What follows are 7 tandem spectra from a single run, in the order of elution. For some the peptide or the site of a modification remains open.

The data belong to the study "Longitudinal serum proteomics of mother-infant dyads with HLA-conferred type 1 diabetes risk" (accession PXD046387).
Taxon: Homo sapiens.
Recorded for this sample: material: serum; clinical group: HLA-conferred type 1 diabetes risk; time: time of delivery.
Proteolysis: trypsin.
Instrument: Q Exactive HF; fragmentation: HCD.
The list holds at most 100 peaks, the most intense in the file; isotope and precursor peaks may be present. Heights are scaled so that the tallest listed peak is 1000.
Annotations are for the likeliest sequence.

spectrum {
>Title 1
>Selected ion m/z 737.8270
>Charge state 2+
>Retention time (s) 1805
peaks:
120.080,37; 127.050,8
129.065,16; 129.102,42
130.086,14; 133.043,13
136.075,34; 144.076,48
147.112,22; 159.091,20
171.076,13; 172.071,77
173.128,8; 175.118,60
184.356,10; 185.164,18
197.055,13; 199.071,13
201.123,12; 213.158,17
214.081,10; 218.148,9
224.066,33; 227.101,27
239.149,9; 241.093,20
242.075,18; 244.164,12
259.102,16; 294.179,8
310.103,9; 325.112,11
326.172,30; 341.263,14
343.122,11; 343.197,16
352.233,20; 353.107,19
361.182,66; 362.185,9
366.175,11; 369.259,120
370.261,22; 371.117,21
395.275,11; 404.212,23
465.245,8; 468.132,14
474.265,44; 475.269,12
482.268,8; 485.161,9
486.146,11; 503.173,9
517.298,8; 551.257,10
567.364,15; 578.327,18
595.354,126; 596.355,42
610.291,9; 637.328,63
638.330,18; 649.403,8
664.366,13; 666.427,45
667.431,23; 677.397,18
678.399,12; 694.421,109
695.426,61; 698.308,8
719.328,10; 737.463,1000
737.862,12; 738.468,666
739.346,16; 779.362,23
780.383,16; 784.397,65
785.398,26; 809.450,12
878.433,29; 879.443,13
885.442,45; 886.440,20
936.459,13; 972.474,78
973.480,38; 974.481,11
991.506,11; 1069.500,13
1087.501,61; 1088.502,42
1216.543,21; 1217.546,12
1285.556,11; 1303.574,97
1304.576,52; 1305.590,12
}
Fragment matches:
y1: 175.118
y3: 361.182
y4: 474.265
y5: 637.328
y6: 784.397
y7: 885.442
y8: 972.474
y9: 1087.501
y10: 1216.543
y11: 1303.574
b1: 172.071
b2: 259.102
b4: 503.173
y9-18: 1069.500
y11-18: 1285.556
b2-18: 241.093
b2-17: 242.075
b3-17: 371.117
b4-18: 485.161
b4-17: 486.146
a1: 144.076
Imm-F: 120.080
Imm-Y: 136.075
y3 M+1: 362.185
y4 M+1: 475.269
y5 M+1: 638.330
y6 M+1: 785.398
y7 M+1: 886.440
y8 M+1: 973.480
y8 M+2: 974.481
y9 M+1: 1088.502
y10 M+1: 1217.546
y11 M+1: 1304.576
y11 M+2: 1305.590
Potential peptides:
1. (+43.01)-QSEDSTFYLGER (moderate, 75%)

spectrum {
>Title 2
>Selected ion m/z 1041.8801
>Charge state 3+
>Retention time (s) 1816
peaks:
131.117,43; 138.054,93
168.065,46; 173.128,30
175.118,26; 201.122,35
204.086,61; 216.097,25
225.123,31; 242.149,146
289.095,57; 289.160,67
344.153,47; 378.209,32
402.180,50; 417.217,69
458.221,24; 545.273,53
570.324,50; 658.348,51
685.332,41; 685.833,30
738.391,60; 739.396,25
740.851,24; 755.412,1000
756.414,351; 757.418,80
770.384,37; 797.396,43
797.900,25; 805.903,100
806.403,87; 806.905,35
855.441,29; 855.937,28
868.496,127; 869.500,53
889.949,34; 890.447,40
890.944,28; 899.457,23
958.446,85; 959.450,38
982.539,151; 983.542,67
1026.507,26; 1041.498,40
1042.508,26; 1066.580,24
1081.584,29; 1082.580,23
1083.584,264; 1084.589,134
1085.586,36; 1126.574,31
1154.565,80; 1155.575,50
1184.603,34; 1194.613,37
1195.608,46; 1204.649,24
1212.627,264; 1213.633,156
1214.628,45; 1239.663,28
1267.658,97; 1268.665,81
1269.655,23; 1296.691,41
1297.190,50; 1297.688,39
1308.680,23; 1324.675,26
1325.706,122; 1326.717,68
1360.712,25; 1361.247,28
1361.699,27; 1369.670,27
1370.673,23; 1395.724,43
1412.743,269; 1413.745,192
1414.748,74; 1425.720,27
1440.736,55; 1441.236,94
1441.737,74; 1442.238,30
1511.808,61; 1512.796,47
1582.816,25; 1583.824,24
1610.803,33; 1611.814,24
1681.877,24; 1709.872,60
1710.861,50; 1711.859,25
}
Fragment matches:
y1: 175.118
y3: 289.160
y4: 417.217
y5: 545.273
y7: 755.412
y7^2: 378.209
y8: 868.496
y9: 982.539
y10: 1083.584
y11: 1212.627
y12: 1325.706
y13: 1412.743
y14: 1511.808
y24^2: 1239.663
y26^2: 1296.691
y27^2: 1360.712
y28^2: 1440.736
b2: 242.149
b3: 402.180
b9: 958.446
b11: 1154.565
b12: 1267.658
b13: 1324.675
b14: 1425.720
b15^2: 770.384
b16: 1610.803
b16^2: 805.903
b17: 1709.872
b17^2: 855.441
y7-17: 738.391
y11-18: 1194.613
y11-17: 1195.608
y12-17: 1308.680
y13-17: 1395.724
b2-17: 225.123
b16-17^2: 797.396
b18-18^2: 889.949
a11: 1126.574
a17: 1681.877
int. SI-28: 173.128
int. SI: 201.122
int. TN: 216.097
int. QC(+57.02): 289.095
int. GTNA: 344.153
int. IETN: 458.221
y7-17 M+1: 739.396
y7 M+1: 756.414
y7 M+2: 757.418
b16-17^2 M+1: 797.900
b16^2 M+1: 806.403
b16^2 M+2: 806.905
b17^2 M+1: 855.937
y8 M+1: 869.500
b18-18^2 M+1: 890.447
b18-18^2 M+2: 890.944
b9 M+1: 959.450
y9 M+1: 983.542
y10 M+1: 1084.589
y10 M+2: 1085.586
b11 M+1: 1155.575
y11 M+1: 1213.633
y11 M+2: 1214.628
b12 M+1: 1268.665
y26^2 M+1: 1297.190
y26^2 M+2: 1297.688
y12 M+1: 1326.717
y13 M+1: 1413.745
y13 M+2: 1414.748
y28^2 M+1: 1441.236
y28^2 M+2: 1441.737
y28^2 M+3: 1442.238
b16 M+1: 1611.814
b17 M+1: 1710.861
b17 M+2: 1711.859
Potential peptides:
1. IQC(+57.02)QGGASRPVIGTNAVSIETNIPLQQGGR with an M+2 precursor (very strong, 99%)
Chemical formula: C130H221N43O44S
Theoretical neutral mass: 3120.6098 Da
Cleavages seen: 22 of 29
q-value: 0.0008
Order not shown by the fragments: I1-Q2, A7-R9, P10-V11, P24-L25

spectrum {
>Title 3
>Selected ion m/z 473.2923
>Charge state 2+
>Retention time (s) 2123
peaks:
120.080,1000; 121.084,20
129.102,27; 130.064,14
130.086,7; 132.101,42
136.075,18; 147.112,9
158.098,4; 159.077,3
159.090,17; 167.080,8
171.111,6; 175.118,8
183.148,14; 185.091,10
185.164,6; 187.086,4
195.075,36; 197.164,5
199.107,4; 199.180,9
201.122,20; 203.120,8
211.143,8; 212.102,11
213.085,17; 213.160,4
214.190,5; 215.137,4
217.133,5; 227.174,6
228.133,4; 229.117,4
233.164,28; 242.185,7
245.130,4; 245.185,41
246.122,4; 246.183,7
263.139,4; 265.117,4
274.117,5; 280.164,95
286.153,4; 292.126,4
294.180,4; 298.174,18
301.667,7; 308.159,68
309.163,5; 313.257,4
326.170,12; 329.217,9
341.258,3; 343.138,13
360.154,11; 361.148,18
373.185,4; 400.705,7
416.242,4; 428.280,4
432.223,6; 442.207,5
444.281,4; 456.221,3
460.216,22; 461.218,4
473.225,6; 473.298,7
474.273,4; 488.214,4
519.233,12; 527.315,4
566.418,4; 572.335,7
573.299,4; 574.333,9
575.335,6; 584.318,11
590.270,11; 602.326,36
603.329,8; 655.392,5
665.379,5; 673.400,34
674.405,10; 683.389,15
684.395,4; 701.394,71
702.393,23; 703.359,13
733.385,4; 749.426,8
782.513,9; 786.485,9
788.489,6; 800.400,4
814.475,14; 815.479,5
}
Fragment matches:
y1: 132.101
y2: 245.185
b2: 242.185
b3: 329.217
b5: 602.326
b5^2: 301.667
b6: 701.394
b7: 814.475
y2-18: 227.174
b5-18: 584.318
b6-18: 683.389
a2: 214.190
a5: 574.333
a6: 673.400
a7: 786.485
Imm-W: 159.090
a5 M+1: 575.335
b5 M+1: 603.329
a6 M+1: 674.405
b6-18 M+1: 684.395
b6 M+1: 702.393
b7 M+1: 815.479
Potential peptides:
1. KLSSWVLL (moderate, 65%)

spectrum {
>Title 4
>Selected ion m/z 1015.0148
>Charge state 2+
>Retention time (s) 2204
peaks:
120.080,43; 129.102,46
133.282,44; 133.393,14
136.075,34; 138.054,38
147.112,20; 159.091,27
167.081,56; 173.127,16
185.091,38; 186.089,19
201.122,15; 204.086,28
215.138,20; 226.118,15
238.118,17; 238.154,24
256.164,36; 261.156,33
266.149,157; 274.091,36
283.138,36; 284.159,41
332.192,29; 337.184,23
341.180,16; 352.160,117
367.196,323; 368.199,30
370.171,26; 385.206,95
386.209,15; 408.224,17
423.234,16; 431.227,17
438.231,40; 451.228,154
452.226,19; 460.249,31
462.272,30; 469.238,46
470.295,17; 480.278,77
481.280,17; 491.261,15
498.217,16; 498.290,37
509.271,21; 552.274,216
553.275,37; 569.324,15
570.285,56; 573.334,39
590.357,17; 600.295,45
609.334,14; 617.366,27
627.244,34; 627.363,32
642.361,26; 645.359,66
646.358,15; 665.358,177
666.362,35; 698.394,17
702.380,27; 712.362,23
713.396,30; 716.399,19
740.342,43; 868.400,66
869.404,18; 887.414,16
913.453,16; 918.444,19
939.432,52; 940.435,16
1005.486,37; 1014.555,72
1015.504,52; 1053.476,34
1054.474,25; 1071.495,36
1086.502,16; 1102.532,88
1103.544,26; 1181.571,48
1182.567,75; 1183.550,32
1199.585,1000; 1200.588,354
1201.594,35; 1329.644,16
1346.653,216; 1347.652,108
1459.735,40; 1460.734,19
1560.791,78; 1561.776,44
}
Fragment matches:
y1: 147.112
y2: 261.156
y3: 332.192
y4: 460.249
y5: 573.334
y6: 702.380
y8: 918.444
y9: 1005.486
y10: 1102.532
y11: 1199.585
y11^2: 600.295
y12: 1346.653
y13: 1459.735
y14: 1560.791
b2: 186.089
b3: 283.138
b4: 370.171
b5: 469.238
b6: 570.285
y1-18: 129.102
y11-18: 1181.571
y11-17: 1182.567
b4-18: 352.160
b5-18: 451.228
b6-18: 552.274
b7-18: 665.358
int. PS-18: 167.081
int. VT-28: 173.127
int. PS: 185.091
int. VT: 201.122
int. TL: 215.138
int. PSV-18: 266.149
int. PSV: 284.159
int. PSVT: 385.206
int. PPSSE: 498.217
int. PSVTL: 498.290
int. PSVTLF: 645.359
Imm-F: 120.080
int. PSVT M+1: 386.209
b6-18 M+1: 553.275
int. PSVTLF M+1: 646.358
b7-18 M+1: 666.362
y10 M+1: 1103.544
y11 M+1: 1200.588
y11 M+2: 1201.594
y12 M+1: 1347.652
y13 M+1: 1460.734
Potential peptides:
1. (+43.01)-AAPSVTLFPPSSEELQANK (strong, 90%)
Chemical formula: C89H141N23O31
Theoretical neutral mass: 2028.0164 Da
Cleavages seen: 16 of 18
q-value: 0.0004
Order not shown by the fragments: A1-A2, S12-E13

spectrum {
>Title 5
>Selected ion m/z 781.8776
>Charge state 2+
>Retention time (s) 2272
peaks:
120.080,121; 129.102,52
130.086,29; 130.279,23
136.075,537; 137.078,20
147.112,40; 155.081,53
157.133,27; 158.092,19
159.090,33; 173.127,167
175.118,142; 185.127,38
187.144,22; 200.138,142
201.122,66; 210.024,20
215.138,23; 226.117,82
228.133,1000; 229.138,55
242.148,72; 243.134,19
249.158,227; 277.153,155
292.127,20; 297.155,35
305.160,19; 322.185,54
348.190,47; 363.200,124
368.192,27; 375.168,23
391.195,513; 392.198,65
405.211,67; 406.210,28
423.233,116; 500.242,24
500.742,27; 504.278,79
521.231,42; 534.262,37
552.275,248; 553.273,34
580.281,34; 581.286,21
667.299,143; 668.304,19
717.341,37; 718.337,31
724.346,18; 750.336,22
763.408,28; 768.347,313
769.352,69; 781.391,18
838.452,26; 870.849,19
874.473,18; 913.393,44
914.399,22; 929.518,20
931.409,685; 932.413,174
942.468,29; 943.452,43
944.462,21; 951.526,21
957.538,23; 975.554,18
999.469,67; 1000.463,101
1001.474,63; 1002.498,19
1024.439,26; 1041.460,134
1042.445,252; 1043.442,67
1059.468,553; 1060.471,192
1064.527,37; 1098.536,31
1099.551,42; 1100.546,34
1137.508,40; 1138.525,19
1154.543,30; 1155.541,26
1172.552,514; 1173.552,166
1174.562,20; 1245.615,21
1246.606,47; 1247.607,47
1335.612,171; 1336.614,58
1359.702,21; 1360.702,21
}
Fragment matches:
y1: 175.118
y2: 322.185
y3: 423.233
y4: 552.275
y5: 667.299
y6: 768.347
y7: 931.409
y8: 1059.468
y9: 1172.552
y10: 1335.612
b2: 228.133
b3: 391.195
b4: 504.278
y1-17: 158.092
y2-17: 305.160
y4-18: 534.262
y6-18: 750.336
y7-18: 913.393
y8-18: 1041.460
y8-17: 1042.445
y8-18^2: 521.231
y9-18: 1154.543
a2: 200.138
a3: 363.200
int. LQ: 242.148
int. LY-28: 249.158
int. LY: 277.153
int. QY: 292.127
int. YLQ: 405.211
Imm-F: 120.080
Imm-Y: 136.075
Imm-Y M+1: 137.078
b2 M+1: 229.138
b3 M+1: 392.198
int. YLQ M+1: 406.210
y4 M+1: 553.273
y5 M+1: 668.304
y6 M+1: 769.352
y7-18 M+1: 914.399
y7 M+1: 932.413
y8-17 M+1: 1043.442
y8 M+1: 1060.471
y9-18 M+1: 1155.541
y9 M+1: 1173.552
y9 M+2: 1174.562
y10 M+1: 1336.614
Potential peptides:
1. (+43.01)-ALYLQYTDETFR (strong, 85%)
Chemical formula: C71H103N17O23
Theoretical neutral mass: 1561.7413 Da
Cleavages seen: 10 of 11
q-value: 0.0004
Order not shown by the fragments: A1-L2

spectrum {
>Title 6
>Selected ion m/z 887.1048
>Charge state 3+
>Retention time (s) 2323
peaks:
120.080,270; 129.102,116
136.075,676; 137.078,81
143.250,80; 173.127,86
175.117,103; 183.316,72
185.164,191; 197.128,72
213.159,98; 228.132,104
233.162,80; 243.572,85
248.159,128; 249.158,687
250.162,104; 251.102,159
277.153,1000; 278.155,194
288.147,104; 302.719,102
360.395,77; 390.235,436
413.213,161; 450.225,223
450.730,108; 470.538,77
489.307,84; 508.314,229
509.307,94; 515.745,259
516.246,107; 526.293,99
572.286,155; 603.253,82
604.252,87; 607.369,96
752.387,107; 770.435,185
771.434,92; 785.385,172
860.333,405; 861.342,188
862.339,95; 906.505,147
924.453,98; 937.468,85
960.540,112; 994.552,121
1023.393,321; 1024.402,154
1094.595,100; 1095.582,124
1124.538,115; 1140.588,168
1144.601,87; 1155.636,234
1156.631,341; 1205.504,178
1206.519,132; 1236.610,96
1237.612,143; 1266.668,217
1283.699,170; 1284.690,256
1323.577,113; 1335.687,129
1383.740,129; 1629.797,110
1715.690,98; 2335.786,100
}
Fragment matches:
y1: 175.117
y8: 906.505
y10: 1094.595
b7^2: 450.225
b8^2: 515.745
b9^2: 572.286
Imm-F: 120.080
Imm-Y: 136.075
Imm-Y M+1: 137.078
b7^2 M+1: 450.730
b8^2 M+1: 516.246
Potential peptides:
1. VDRPFHFMIYEETSGMLLFLGR with an M+1 precursor (strong, 85%)
Chemical formula: C123H184N30O32S2
Theoretical neutral mass: 2657.3134 Da
Cleavages seen: 6 of 21
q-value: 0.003
Order not shown by the fragments: V1-F7, Y10-E12, T13-S14, G15-G21

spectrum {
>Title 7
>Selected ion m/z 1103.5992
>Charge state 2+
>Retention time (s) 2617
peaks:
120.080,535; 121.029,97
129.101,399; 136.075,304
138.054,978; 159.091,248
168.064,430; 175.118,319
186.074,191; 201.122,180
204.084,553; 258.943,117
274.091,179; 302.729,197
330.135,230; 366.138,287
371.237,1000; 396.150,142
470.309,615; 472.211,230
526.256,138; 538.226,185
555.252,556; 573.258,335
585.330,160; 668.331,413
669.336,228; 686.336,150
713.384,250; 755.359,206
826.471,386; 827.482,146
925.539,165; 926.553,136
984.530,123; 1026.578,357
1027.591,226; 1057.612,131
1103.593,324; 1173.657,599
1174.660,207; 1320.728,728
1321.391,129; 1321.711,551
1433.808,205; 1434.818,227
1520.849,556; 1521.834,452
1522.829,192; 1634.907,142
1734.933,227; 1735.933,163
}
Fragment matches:
y1: 175.118
y3: 371.237
y4: 470.309
y5: 585.330
y6: 713.384
y7: 826.471
y8: 925.539
y9: 1026.578
y10: 1173.657
y11: 1320.728
y12: 1433.808
y13: 1520.849
b4: 472.211
b5: 573.258
b6: 686.336
b5-18: 555.252
b6-18: 668.331
b7-18: 755.359
p^2: 1103.593
int. LS: 201.122
Imm-F: 120.080
b6-18 M+1: 669.336
y9 M+1: 1027.591
y10 M+1: 1174.660
y12 M+1: 1434.818
Potential peptides:
1. (+43.01)-VSNQTLSLFFTVLQDVPVR (moderate, 80%)